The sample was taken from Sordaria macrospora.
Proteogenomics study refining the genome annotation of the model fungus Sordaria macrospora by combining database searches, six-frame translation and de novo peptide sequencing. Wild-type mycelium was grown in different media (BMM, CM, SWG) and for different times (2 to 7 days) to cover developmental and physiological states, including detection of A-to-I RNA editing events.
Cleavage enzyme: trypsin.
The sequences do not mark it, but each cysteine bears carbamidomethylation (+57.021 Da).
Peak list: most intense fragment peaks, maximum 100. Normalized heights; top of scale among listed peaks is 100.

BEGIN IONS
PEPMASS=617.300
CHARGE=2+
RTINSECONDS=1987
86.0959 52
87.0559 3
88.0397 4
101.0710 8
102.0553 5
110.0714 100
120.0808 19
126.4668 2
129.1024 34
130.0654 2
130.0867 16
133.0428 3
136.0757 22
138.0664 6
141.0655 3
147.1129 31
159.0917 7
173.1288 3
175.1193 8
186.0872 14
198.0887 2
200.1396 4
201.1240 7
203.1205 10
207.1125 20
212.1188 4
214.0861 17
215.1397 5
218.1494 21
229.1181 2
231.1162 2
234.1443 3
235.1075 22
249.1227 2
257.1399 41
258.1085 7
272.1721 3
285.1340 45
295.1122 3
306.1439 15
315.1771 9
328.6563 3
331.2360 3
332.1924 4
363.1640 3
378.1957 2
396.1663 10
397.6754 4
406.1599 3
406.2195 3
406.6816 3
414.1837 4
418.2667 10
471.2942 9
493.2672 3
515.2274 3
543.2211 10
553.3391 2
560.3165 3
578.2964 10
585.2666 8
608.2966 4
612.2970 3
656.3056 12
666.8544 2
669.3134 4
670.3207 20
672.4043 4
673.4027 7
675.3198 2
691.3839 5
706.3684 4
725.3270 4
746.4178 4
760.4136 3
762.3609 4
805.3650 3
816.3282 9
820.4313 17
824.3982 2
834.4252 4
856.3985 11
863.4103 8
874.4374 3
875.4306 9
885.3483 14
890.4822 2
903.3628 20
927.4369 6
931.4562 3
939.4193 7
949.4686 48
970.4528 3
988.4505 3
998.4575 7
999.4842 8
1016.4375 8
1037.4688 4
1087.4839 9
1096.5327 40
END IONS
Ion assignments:
147.11 → y1 +K
218.15 → y2 +A
331.24 → y3 +L
418.27 → y4 +S
578.30 → y5 +C
691.38 → y6 +L
820.43 → y7 +E
949.47 → y8 +E
1096.53 → y9 +F
285.13 → b2 +HF
414.18 → b3 +E
543.22 → b4 +E
656.31 → b5 +L
328.66 → b5²⁺
816.33 → b6 +C
903.36 → b7 +S
1016.44 → b8 +L
1087.48 → b9 +A
129.10 → y1-H2O
130.09 → y1-NH3
200.14 → y2-H2O
201.12 → y2-NH3
931.46 → y8-H2O
396.17 → b3-H2O
885.35 → b7-H2O
998.46 → b8-H2O
257.14 → a2
515.23 → a4
988.45 → a8
608.30 → parent-H2O²⁺
406.16 → internal FEE
86.10 → immonium L/I
102.06 → immonium E
110.07 → immonium H
120.08 → immonium F
133.04 → immonium C(cam)
Sequence: HFEELCSLAK
Posterior probability: 99%
Modifications: only the fixed ones; Elemental formula: C54H84N14O17S; Theoretical neutral mass: 1232.5860 Da; Matched intensity: 62%; Bonds covered: 9 of 9; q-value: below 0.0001; From protein: Pyruvate kinase (SMACR_04927, A0A8S8ZME6); Location: 377-386; Organism: Sordaria macrospora